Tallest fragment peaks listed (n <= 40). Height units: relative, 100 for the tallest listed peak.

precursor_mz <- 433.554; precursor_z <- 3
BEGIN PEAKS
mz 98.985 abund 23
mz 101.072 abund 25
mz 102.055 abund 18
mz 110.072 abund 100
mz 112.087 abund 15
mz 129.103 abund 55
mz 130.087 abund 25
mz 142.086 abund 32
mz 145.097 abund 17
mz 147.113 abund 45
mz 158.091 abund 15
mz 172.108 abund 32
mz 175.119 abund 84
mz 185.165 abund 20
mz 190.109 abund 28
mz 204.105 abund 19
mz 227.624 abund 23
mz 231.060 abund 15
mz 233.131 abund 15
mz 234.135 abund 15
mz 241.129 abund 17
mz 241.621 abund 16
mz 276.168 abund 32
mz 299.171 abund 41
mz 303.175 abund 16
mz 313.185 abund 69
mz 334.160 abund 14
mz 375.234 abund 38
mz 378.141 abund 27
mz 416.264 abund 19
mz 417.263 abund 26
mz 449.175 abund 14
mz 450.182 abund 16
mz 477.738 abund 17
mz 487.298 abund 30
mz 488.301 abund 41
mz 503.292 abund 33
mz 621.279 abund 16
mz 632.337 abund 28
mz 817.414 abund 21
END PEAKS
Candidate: K[+58.0055]GTHGQEQVTR - doubtful, 25%
Neutral mass: 1297.640 Da
Annotated peaks:
BEGIN PEAKS
mz 98.985 abund 23 n/a
mz 101.072 abund 25 Imm-Q
mz 102.055 abund 18 Imm-E
mz 110.072 abund 100 Imm-H
mz 112.087 abund 15 Imm-R-NH3
mz 129.103 abund 55 n/a
mz 130.087 abund 25 n/a
mz 142.086 abund 32 n/a
mz 145.097 abund 17 n/a
mz 147.113 abund 45 n/a
mz 158.091 abund 15 y1-NH3
mz 172.108 abund 32 n/a
mz 175.119 abund 84 y1
mz 185.165 abund 20 n/a
mz 190.109 abund 28 n/a
mz 204.105 abund 19 n/a
mz 227.624 abund 23 n/a
mz 231.060 abund 15 n/a
mz 233.131 abund 15 n/a
mz 234.135 abund 15 n/a
mz 241.129 abund 17 n/a
mz 241.621 abund 16 b4++
mz 276.168 abund 32 y2
mz 299.171 abund 41 n/a
mz 303.175 abund 16 n/a
mz 313.185 abund 69 n/a
mz 334.160 abund 14 b6++
mz 375.234 abund 38 y3
mz 378.141 abund 27 n/a
mz 416.264 abund 19 n/a
mz 417.263 abund 26 n/a
mz 449.175 abund 14 n/a
mz 450.182 abund 16 n/a
mz 477.738 abund 17 y8++
mz 487.298 abund 30 n/a
mz 488.301 abund 41 n/a
mz 503.292 abund 33 y4
mz 621.279 abund 16 n/a
mz 632.337 abund 28 y5
mz 817.414 abund 21 y7
END PEAKS

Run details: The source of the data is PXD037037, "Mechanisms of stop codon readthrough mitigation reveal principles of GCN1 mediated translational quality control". Species in the dataset: Caenorhabditis elegans and Homo sapiens. Digested with trypsin. MS2 spectra: HCD, acquired on Q Exactive HF.